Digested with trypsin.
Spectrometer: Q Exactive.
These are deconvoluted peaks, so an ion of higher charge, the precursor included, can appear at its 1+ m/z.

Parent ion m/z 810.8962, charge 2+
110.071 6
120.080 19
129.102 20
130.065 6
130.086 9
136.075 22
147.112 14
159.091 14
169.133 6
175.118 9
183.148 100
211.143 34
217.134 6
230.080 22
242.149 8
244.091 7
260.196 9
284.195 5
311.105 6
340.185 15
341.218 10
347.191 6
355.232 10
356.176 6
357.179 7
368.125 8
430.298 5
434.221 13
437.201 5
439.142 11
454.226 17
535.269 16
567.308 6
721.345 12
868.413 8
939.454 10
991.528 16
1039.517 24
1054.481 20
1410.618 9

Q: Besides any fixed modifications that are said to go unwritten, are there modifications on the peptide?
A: No, there is none to report.

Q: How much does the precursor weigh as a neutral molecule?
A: In daltons, 1619.778, from (m/z − 1.00728) × 2.

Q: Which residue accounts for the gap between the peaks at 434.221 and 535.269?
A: Observed difference: 101.048. Matching residue: threonine (T). Residue mass: 101.048.

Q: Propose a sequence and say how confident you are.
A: PIENIDAFWTSAEK
How sure: 99%

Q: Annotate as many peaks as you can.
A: imm(F) (120.080); y1-H2O (129.102); y1-NH3 (130.086); y1 (147.112); imm(W) (159.091); a2 (183.148); b2 (211.143); EN internal (244.091); b3 (340.185); y3 (347.191); y4 (434.221); b4-NH3 (437.201); b4 (454.226); y5 (535.269); b5 (567.308); y6 (721.345); y7 (868.413); y8 (939.454); y9 (1054.481)

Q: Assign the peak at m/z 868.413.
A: The peak at m/z 868.413 is the ion y7, which here means the last 7 residues (FWTSAEK), charge 1+.

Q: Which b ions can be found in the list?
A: b2, b3, b4 and b5.

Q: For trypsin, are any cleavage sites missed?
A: It has none.

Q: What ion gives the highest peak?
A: The ion at m/z 183.148 is a2, corresponding to the first 2 residues (PI), charge 1+, minus CO.